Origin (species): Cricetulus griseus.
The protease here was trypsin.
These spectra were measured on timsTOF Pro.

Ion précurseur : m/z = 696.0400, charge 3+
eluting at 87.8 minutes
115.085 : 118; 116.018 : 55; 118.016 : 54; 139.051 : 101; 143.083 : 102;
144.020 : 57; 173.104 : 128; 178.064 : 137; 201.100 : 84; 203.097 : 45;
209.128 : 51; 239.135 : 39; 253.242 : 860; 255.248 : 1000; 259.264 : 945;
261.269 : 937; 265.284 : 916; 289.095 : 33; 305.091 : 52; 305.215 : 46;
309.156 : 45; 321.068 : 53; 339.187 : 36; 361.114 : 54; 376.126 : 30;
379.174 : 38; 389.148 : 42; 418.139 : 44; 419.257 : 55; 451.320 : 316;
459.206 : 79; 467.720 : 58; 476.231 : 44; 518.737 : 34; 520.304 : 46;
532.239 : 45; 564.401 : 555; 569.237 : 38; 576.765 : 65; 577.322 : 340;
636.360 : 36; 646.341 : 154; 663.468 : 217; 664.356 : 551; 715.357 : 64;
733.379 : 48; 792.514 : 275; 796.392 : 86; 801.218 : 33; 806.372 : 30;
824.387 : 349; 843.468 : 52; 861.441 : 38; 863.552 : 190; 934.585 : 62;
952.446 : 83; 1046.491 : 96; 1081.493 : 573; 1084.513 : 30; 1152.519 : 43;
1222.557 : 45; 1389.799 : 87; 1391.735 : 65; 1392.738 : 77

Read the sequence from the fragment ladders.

The neutral mass is 2085.098 Da for the 3+ precursor at m/z 696.0400.

Take water plus a proton (19.018) as the start and read the y series from the C-terminus:
y1 451.320: +432.302 = K(+304.21)
y2 564.401: +113.081 = L/I
y3 663.468: +99.067 = V
y4 792.514: +129.046 = E
y5 863.552: +71.038 = A
y6 934.585: +71.033 = A
Beyond the last y ion, up to the whole peptide (MH+): 1151.52 = a gap (residues unknown)

The b ladder begins at 1.007 (a proton) and is read from the N-terminus:
b1 419.257: +418.250 = N with the terminal +304.21
b2 520.304: +101.047 = T
b3 577.322: +57.018 = G
b4 664.356: +87.034 = S
b5 824.387: +160.031 = C(+57.02)
b6 952.446: +128.059 = Q
b7 1081.493: +129.047 = E
b8 1152.519: +71.026 = A

The matching sequence is [+304.2071]-NTGSC[+57.0215]QEAAAEVLK[+304.2071], which has a calculated mass of 2085.102 Da. The steps do not tell L from I, so the letters chosen there are not shown by the ladders.

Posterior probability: 0.99
Identified fragments: {"305.091": "internal GSC[+57.0215]", "305.215": "tag ion", "376.126": "internal SC[+57.0215]Q", "418.139": "internal C[+57.0215]QE", "419.257": "b1", "451.320": "y1", "520.304": "b2", "564.401": "y2", "577.322": "b3", "636.360": "a4", "646.341": "b4-H2O", "663.468": "y3", "664.356": "b4", "792.514": "y4", "796.392": "a5", "806.372": "b5-H2O", "824.387": "b5", "863.552": "y5", "934.585": "y6", "952.446": "b6", "1081.493": "b7", "1152.519": "b8"}